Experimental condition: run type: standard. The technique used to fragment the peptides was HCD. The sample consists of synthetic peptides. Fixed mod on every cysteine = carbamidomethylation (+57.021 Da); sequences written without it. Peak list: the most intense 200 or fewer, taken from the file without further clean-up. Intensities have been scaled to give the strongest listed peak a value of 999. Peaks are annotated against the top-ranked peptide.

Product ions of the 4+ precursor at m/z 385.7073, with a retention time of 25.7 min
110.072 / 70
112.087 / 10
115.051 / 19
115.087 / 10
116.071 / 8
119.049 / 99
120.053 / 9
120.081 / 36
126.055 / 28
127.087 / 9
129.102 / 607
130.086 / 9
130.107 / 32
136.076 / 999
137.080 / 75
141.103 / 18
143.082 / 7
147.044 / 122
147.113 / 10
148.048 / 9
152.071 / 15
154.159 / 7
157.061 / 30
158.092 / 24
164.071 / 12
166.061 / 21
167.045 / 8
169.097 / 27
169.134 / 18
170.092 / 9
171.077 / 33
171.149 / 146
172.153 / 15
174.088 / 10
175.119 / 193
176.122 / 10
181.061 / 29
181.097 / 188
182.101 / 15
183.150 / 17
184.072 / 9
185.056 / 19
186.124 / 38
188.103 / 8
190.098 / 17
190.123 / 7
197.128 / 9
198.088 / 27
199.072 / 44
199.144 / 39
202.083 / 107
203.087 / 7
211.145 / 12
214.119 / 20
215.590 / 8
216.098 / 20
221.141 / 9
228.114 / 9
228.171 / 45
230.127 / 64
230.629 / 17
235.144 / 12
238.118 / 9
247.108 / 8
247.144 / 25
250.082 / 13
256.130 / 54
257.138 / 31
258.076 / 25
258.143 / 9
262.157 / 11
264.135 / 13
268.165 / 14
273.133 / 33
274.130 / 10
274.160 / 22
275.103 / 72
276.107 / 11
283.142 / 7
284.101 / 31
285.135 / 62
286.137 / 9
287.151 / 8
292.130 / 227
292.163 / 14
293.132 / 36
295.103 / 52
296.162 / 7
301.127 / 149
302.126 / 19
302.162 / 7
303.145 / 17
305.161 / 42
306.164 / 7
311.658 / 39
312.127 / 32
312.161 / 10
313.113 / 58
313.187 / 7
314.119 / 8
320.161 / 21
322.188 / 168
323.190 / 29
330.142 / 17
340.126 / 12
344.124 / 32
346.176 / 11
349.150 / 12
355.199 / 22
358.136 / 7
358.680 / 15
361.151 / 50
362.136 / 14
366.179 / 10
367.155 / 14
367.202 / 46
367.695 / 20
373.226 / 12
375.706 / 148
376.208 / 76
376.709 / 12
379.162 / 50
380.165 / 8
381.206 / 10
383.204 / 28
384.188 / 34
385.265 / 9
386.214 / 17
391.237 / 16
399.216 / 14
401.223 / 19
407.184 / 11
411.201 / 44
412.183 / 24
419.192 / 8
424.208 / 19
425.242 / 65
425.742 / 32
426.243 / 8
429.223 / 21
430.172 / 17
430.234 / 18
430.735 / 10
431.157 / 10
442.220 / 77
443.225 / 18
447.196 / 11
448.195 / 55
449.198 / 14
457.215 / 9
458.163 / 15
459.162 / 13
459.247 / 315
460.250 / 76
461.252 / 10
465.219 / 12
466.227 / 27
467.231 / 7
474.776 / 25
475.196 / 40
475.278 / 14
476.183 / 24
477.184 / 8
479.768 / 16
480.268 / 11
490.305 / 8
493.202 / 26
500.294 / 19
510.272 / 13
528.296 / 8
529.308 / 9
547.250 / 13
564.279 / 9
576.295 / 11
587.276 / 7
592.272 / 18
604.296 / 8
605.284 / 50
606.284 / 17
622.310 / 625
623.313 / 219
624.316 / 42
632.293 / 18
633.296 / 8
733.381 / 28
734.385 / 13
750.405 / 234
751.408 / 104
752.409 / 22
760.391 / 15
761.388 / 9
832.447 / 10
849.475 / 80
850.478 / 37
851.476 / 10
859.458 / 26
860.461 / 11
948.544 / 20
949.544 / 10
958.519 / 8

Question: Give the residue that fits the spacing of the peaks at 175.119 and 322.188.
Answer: Subtraction gives 147.069, which matches the residue mass of phenylalanine (F) (147.068).

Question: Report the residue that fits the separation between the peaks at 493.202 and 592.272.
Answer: Peak-to-peak difference 99.070; matches valine (V), residue mass 99.068.

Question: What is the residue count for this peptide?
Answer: It has 12 residues.

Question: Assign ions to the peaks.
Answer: 136.076: imm. Y, 622.310: y4, 459.247: y3, 750.405: y5, 292.130: b2, 623.313: y4 iso1, 175.119: y1, 322.188: y2, 375.706: y5++, 171.149: int(VV-CO), 202.083: int(SN), 751.408: y5 iso1, 849.475: y6, 442.220: y3-NH3, 376.208: y5++ iso1, 460.250: y3 iso1, 137.080: imm. Y iso1, 275.103: b2-NH3, 110.072: imm. H, 425.242: y6++, 230.127: y3++, 285.135: int(HF), 448.195: int(YHF), 379.162: b3, 361.151: b3-H2O, 605.284: y4-NH3, 228.171: int(VK), 305.161: y2-NH3, 624.316: y4 iso2, 475.196: b4-H2O, 311.658: y4++, 199.144: int(VV), 186.124: int(NV-CO), 850.478: y6 iso1, 120.081: imm. F, 293.132: b2 iso1, 425.742: y6++ iso1, 257.138: int(HF-CO), 323.190: y2 iso1, 733.381: y5-NH3, 198.088: int(QS-H2O), 493.202: b4, 474.776: y7++, 476.183: b4-NH3, 158.092: y1-NH3, 752.409: y5 iso2, 429.223: int(KYH), 216.098: int(QS), 948.544: y7, 214.119: int(NV), 592.272: b5, 443.225: y3-NH3 iso1, 303.145: y4-NH3++, 230.629: y3++ iso1, 330.142: int(QSN), 606.284: y4-NH3 iso1, 391.237: int(VKY), 172.153: int(VV-CO) iso1, 362.136: b3-NH3, 475.278: y7++ iso1, 449.198: int(YHF) iso1, 292.163: int(KY), 734.385: y5-NH3 iso1, 264.135: a2, 376.709: y5++ iso2, 276.107: b2-NH3 iso1, 576.295: int(KYHF), 176.122: y1 iso1, 381.206: precursor-H2O++++, 851.476: y6 iso2, 312.161: y4++ iso1, 832.447: y6-NH3, 174.088: int(SN-CO), 949.544: y7 iso1, 112.087: imm. R-NH3, 461.252: y3 iso2, 286.137: int(HF) iso1, 564.279: a5, 258.143: int(HF-CO) iso1, 184.072: int(SN-H2O), 528.296: int(VKYH), 188.103: int(QS-CO), 380.165: b3 iso1, 604.296: y4-H2O, 490.305: int(VVKY), 477.184: b4-NH3 iso1, 426.243: y6++ iso2, 306.164: y2-NH3 iso1, 203.087: int(SN) iso1, 313.187: int(NVV)

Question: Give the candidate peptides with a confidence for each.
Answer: YQSNVVVKYHFR
ID confidence: very high

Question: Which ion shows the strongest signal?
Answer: The signal at m/z 136.076 corresponds to imm. Y, namely the immonium ion of tyrosine.

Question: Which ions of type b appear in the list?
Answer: b2, b3, b4 and b5.

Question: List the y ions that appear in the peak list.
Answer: y1, y2, y3, y4, y5, y6 and y7.

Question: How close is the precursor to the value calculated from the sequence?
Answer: The error is +0.5 ppm relative to the theoretical m/z of 385.7071.